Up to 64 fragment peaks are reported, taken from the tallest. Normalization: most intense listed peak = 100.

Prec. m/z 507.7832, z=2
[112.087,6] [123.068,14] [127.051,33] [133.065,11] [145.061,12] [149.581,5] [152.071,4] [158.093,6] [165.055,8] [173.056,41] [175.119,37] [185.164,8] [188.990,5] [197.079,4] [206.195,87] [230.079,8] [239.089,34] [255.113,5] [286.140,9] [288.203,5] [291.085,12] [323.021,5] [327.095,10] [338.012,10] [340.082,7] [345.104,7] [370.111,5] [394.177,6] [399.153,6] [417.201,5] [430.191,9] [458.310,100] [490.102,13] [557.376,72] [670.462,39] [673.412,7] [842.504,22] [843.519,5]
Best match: GDGDLVGLIR (prob. 0.99)
Share of listed intensity explained: 55%; Backbone bonds with an ion: 7 of 9; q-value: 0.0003; From protein: CBS domain-containing protein (PFDSM3638_09190, A0A5C0XRM8); Protein positions: 260-269
Ion assignments:
112.09,imm. R-NH3
145.06,a2
158.09,y1-NH3
173.06,b2
175.12,y1
230.08,b3
286.14,int GDL
288.20,y2
327.10,b4-H2O
345.10,b4
458.31,y4
557.38,y5
670.46,y6
842.50,y8

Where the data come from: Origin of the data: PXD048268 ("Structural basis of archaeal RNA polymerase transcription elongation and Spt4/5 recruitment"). The sample is from Pyrococcus furiosus. Recorded for this sample: strain: HisOnly; material: His-tag affinity eluate from cell lysate; genotype: plasmid expressing 6xHis-tag only; treatment: pulldown bait: His-tag only (control); time: 12 hours growth; medium: half-strength SME with yeast extract, peptone, pyruvate; setting: 95 °C, anaerobic. The protease here was trypsin. The mass spectrometer used for acquisition was Q Exactive HF.